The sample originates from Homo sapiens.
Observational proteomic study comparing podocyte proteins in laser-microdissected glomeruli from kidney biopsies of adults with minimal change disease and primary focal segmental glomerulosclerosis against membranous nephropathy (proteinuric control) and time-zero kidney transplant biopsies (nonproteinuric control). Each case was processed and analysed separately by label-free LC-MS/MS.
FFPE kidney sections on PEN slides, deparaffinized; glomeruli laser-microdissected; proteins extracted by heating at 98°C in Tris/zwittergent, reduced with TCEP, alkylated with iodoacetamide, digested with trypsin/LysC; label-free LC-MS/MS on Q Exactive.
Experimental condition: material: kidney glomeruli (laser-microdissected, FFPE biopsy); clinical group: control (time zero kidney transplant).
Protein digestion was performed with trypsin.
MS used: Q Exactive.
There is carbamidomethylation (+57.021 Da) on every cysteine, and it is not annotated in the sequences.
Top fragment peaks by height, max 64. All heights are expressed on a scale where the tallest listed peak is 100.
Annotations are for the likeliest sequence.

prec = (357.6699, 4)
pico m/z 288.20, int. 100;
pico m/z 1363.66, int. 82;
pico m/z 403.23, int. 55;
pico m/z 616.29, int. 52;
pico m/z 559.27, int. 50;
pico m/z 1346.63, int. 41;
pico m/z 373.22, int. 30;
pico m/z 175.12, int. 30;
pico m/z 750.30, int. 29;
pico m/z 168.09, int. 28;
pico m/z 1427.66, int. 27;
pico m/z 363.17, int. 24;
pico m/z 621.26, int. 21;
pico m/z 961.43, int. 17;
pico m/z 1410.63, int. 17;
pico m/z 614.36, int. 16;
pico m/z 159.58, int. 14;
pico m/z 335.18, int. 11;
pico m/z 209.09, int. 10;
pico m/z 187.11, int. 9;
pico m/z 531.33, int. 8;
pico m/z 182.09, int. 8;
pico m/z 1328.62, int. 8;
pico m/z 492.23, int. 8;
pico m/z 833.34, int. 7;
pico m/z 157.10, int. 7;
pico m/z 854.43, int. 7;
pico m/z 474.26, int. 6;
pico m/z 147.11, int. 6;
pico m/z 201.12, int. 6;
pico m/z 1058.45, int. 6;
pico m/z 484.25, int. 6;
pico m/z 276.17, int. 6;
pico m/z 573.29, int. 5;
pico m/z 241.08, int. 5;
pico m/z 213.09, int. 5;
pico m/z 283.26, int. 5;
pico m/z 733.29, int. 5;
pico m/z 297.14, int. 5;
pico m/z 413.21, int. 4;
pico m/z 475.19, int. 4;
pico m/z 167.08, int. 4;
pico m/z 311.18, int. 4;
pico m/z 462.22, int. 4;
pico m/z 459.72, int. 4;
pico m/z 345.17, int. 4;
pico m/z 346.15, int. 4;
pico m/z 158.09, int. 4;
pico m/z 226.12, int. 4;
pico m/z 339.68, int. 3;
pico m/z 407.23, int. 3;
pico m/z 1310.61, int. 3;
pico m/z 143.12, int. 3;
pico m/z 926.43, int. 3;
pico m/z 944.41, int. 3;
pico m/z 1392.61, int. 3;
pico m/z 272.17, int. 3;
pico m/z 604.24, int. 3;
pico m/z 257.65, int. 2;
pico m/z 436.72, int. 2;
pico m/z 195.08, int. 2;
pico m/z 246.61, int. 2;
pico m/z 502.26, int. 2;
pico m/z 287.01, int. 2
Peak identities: y(1) 175.12, y(2) 288.20, y(3) 403.23, y(5)++ 339.68, b(2) 226.12, b(3) 363.17, b(3)++ 182.09, b(4)++ 246.61, b(5) 621.26, b(6) 750.30, y(1)-NH3 158.09, y(4)-NH3++ 257.65, y(5)-CH4SO 614.36, y(7)-H2O++ 459.72, b(2)-NH3 209.09, b(3)-H2O 345.17, b(3)-NH3 346.15, b(4)-NH3 475.19, b(5)-NH3 604.24, b(7)-CH4SO 833.34, b(8)-CH4SO 961.43, a(3) 335.18, precursor 1427.66
Possible sequences: {"KN[Ammonia-loss]HEEEM[Oxidation]KDLR": "moderate, 75%"}